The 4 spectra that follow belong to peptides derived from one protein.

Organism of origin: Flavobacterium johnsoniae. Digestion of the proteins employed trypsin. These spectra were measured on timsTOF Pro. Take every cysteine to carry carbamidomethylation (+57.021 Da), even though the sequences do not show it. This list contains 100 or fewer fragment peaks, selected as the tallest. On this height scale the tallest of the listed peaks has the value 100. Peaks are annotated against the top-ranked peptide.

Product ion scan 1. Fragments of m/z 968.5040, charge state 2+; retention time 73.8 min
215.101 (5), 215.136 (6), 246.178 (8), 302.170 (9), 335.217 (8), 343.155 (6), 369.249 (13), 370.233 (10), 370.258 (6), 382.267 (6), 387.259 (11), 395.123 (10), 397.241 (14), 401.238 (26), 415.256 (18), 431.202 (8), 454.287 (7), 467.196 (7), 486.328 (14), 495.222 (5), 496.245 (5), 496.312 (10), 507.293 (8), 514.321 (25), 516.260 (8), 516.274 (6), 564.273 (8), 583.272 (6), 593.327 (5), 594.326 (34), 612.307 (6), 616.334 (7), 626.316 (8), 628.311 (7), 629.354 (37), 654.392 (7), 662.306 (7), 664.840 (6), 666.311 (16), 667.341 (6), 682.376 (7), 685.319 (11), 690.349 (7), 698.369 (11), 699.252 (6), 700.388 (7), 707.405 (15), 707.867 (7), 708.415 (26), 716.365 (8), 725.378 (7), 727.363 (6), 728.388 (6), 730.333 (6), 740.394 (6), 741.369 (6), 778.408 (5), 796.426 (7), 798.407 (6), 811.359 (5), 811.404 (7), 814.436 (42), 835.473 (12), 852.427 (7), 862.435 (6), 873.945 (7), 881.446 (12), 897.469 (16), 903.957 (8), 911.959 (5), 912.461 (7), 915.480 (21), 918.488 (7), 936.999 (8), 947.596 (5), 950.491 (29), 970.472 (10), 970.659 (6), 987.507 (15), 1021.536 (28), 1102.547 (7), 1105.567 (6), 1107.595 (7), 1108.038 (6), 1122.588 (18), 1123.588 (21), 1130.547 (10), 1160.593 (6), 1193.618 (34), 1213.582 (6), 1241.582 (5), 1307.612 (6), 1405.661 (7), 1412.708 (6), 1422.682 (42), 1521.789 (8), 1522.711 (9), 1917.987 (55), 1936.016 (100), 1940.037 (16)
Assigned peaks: 246.178 -> y(2), 507.293 -> y(4), 594.326 -> y(5), 707.405 -> y(6), 835.473 -> y(7), 950.491 -> y(8), 1021.536 -> y(9), 1122.588 -> y(10), 1193.618 -> y(11), 1422.682 -> y(13), 911.959 -> y(17)++, 215.136 -> b(2), 302.170 -> b(3), 415.256 -> b(4), 514.321 -> b(5), 629.354 -> b(6), 814.436 -> b(8), 915.480 -> b(9), 1105.567 -> y(10)-NH3, 1405.661 -> y(13)-NH3, 852.427 -> y(16)-H2O++, 397.241 -> b(4)-H2O, 496.312 -> b(5)-H2O, 725.378 -> b(7)-H2O, 796.426 -> b(8)-H2O, 897.469 -> b(9)-H2O, 1412.708 -> b(14)-NH3, 387.259 -> a(4), 486.328 -> a(5), 1936.016 -> precursor, 401.238 -> internal TSLV, 912.461 -> y(17)++ 13C, 1123.588 -> y(10) 13C
Potential peptides: {"LTSLVDNATADQISNFVK": "99%"}

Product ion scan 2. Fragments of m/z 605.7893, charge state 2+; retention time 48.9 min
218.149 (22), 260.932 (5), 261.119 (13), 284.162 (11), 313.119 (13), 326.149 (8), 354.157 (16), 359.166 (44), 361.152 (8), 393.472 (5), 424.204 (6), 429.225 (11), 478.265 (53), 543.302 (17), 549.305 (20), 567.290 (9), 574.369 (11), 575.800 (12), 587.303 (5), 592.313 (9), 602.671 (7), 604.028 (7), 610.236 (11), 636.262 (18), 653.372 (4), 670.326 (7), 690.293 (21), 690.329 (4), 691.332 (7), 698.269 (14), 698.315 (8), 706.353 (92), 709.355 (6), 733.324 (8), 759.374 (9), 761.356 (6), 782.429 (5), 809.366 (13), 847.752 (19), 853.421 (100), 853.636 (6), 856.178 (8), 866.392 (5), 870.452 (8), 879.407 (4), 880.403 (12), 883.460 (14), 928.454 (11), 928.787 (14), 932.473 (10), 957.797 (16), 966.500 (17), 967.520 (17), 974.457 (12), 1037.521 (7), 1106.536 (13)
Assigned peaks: 218.149 -> y(2), 478.265 -> y(4), 592.313 -> y(5), 706.353 -> y(6), 853.421 -> y(7), 966.500 -> y(8), 733.324 -> b(6)
Potential peptides: {"DEIFNNPYAK": "99%"}

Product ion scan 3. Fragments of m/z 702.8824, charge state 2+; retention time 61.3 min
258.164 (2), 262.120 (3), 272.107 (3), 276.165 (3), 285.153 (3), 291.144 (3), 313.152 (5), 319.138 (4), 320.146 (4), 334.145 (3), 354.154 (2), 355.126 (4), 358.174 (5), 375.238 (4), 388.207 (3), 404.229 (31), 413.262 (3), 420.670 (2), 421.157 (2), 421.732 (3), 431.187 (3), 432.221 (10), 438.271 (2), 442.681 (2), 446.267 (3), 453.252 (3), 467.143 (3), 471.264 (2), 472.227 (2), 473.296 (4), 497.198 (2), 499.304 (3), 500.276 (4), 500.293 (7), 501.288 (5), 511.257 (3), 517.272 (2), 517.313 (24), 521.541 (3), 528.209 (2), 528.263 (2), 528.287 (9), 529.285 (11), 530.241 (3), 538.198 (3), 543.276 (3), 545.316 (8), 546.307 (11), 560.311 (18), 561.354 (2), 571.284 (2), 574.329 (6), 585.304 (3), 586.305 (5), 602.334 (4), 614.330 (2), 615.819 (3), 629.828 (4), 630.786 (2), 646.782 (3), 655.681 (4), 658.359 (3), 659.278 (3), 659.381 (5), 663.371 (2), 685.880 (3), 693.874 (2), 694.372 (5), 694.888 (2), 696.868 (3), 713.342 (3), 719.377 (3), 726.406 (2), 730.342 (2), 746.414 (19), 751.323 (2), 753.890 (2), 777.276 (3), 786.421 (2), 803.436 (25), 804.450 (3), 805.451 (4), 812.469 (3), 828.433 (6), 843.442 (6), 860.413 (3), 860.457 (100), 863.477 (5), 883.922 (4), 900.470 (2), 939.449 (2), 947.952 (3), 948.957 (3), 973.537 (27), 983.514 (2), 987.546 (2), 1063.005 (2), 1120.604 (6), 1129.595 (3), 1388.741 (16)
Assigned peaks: 276.165 -> y(2), 375.238 -> y(3), 446.267 -> y(4), 560.311 -> y(5), 659.381 -> y(6), 746.414 -> y(7), 803.436 -> y(8), 860.457 -> y(9), 973.537 -> y(10), 1120.604 -> y(11), 285.153 -> b(3), 432.221 -> b(4), 545.316 -> b(5), 602.334 -> b(6), 1129.595 -> b(12), 786.421 -> y(8)-NH3, 843.442 -> y(9)-NH3, 421.732 -> y(9)-H2O++, 528.287 -> b(5)-NH3, 585.304 -> b(6)-NH3, 828.433 -> b(9)-NH3, 404.229 -> a(4), 517.313 -> a(5), 574.329 -> a(6), 693.874 -> precursor-H2O++, 694.372 -> precursor-NH3++, 262.120 -> internal NF, 319.138 -> internal GNF
Potential peptides: {"LGNFLGGSVNAVTR": "99%"}

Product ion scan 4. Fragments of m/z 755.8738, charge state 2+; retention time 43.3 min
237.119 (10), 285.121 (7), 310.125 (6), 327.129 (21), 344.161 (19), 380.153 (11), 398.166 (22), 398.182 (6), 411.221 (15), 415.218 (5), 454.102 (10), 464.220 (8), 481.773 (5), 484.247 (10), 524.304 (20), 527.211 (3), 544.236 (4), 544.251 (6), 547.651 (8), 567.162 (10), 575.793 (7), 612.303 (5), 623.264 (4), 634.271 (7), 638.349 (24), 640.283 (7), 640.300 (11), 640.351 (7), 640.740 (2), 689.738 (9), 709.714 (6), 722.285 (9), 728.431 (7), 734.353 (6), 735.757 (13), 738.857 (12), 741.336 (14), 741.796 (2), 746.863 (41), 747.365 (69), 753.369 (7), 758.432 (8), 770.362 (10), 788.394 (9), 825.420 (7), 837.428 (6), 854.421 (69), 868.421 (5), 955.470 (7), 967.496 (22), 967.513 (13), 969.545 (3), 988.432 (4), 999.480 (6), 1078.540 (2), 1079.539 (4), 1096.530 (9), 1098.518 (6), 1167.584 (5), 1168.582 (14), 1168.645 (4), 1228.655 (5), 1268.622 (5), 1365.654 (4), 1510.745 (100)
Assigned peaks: 411.221 -> y(3), 524.304 -> y(4), 638.349 -> y(5), 753.369 -> y(6), 854.421 -> y(7), 967.513 -> y(8), 1167.584 -> y(10), 1268.622 -> y(11), 344.161 -> b(3), 544.236 -> b(5), 1078.540 -> y(9)-H2O, 1079.539 -> y(9)-NH3, 575.793 -> y(10)-NH3++, 1365.654 -> y(12)-NH3, 327.129 -> b(3)-NH3, 398.166 -> b(4)-NH3, 527.211 -> b(5)-NH3, 640.300 -> b(6)-NH3, 741.336 -> b(7)-NH3, 746.863 -> precursor-H2O++, 747.365 -> precursor-NH3++, 415.218 -> internal TAEI
Potential peptides: {"QNTAEITDNLTYK": "99%"}

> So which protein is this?
TonB-dependent transporter Oar-like beta-barrel domain-containing protein (Fjoh_3920, A5FCY5).

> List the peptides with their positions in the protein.
LGNFLGGSVNAVTR (229-242), LTSLVDNATADQISNFVK (323-340), QNTAEITDNLTYK (476-488), DEIFNNPYAK (545-554).

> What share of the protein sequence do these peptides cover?
55 of 1071 residues; coverage 5%.